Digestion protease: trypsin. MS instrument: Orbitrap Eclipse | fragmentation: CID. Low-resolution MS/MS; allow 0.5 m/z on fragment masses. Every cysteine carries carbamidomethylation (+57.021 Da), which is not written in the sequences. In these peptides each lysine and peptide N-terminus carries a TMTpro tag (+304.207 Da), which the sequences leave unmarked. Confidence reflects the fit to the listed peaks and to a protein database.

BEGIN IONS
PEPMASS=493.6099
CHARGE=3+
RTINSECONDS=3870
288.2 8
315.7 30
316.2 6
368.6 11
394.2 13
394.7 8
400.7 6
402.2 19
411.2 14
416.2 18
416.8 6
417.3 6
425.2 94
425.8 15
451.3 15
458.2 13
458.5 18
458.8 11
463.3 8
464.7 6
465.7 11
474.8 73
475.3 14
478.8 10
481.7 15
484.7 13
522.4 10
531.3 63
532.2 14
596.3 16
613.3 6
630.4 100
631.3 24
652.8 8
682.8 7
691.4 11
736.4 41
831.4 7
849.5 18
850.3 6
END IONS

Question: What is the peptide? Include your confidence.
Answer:
- SATDGIVNELR, 99%

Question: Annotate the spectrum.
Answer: {"y5": 630.4, "b6^2": 425.2, "b7^2": 474.8, "y4": 531.3, "b5": 736.4, "y5^2": 315.7, "y5 isotope": 631.3, "b6": 849.5, "b6-H2O^2": 416.2, "y8^2": 458.5, "b9^2": 596.3, "y4 isotope": 532.2, "b5^2": 368.6, "y2": 288.2, "b2": 463.3, "b10^2": 652.8, "b6-H2O": 831.4, "y7^2": 400.7, "b6 isotope": 850.3, "y5-NH3": 613.3}

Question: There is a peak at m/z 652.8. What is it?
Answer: m/z 652.8 = b10^2; the first 10 residues (SATDGIVNEL), charge 2+.

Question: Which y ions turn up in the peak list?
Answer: y2, y4, y5, y7 and y8.

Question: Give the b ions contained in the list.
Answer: b2, b5, b6, b7, b9 and b10.